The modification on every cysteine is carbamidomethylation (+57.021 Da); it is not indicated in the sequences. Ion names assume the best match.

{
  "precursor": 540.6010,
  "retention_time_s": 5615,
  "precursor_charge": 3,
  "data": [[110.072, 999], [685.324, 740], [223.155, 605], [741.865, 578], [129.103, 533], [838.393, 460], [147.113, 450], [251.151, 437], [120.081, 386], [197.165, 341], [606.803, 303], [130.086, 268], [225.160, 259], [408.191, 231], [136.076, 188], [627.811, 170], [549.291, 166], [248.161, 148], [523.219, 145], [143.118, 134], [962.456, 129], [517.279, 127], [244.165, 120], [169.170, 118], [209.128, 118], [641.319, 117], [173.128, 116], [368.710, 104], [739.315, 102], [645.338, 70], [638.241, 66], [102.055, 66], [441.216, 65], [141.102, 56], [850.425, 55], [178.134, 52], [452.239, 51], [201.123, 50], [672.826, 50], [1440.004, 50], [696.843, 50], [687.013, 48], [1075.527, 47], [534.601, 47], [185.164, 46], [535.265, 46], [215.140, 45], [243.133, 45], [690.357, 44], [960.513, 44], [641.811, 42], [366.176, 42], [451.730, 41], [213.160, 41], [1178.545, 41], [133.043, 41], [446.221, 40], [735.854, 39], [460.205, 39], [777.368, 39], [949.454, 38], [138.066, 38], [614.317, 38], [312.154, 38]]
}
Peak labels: y1 +K = 147.113; y2 +T = 248.161; y3 +C = 408.191; y4 +D = 523.219; y5 +D = 638.241; y10++ = 627.811; y11++ +D = 685.324; y12++ +I = 741.865; b2 +HI = 251.151; b3 +D = 366.176; b6++ +TIR = 368.710; b9++ +FVD = 549.291; b10++ +D = 606.803; y1-H2O = 129.103; y1-NH3 = 130.086; a2 = 223.155; parent-H2O+++ = 534.601; internal TI = 215.140; immonium H = 110.072; immonium F = 120.081; immonium C(cam) = 133.043
Peptide: HIDTIRFVDDCTK - 99%
Mods: only the fixed ones; Molecular formula: C69H110N20O23S; Intensity explained: 63%; Bonds covered: 9 of 12; Protein: Protein mono-ADP-ribosyltransferase PARP14 (PARP14, Q460N5); Location: 198-210; Species: Homo sapiens; Measured neutral mass: 1618.781 Da

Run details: The sample was prepared from Homo sapiens. Conditions of this sample: material: colorectal tissue, microdissected cells (FFPE); clinical group: cancer. Digest: trypsin. Fragment ions were generated by HCD.